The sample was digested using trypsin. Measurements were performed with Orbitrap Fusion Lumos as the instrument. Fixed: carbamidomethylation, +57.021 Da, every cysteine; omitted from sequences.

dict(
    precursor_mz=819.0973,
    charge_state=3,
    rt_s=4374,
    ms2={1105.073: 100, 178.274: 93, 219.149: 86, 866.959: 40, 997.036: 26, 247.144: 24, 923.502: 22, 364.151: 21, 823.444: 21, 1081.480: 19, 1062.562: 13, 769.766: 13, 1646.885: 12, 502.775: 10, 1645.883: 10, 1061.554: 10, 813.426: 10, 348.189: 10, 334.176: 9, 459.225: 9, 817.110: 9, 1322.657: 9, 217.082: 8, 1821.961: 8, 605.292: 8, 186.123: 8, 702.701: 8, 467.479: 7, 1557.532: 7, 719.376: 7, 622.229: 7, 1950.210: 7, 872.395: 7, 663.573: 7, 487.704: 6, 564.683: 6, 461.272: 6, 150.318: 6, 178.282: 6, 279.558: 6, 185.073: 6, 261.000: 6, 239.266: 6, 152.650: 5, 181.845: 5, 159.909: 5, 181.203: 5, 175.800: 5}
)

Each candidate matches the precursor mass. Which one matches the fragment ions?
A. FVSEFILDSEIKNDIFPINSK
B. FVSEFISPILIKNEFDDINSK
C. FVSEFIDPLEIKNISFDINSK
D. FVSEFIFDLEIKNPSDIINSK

Chosen: B (FVSEFISPILIKNEFDDINSK).

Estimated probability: 99%
Labelled peaks: 217.08 [internal SE]; 219.15 [a2+]; 247.14 [b2+]; 334.18 [b3+]; 348.19 [y3+]; 364.15 [internal SEF]; 461.27 [y4+]; 605.29 [y10++]; 813.43 [parent-NH3+++]; 823.44 [y14++]; 866.96 [y15++]; 923.50 [y16++]; 997.04 [y17++]; 1061.55 [y18++]; 1081.48 [y9+]; 1105.07 [y19++]; 1322.66 [y11+]; 1645.88 [y14+]; 1646.89 [y14+ isotope]